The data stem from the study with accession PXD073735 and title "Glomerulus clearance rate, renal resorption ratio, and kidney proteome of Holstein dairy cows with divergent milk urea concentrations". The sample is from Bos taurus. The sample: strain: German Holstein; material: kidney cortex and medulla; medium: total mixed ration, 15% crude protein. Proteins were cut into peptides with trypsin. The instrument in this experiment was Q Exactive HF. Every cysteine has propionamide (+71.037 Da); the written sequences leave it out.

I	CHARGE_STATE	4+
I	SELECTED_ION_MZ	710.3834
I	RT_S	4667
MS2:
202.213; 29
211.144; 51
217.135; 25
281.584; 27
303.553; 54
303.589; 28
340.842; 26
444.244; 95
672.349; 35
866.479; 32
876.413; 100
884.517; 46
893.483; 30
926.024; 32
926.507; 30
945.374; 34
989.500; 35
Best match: LPFPIIDDKNRDLAIQLGM[Oxidation]LDPAEK
Confidence in the match: weak
Annotation: 876.413: y8 | 444.244: y4 | 211.144: b2 | 989.500: y9 | 672.349: y6 | 893.483: b8-H2O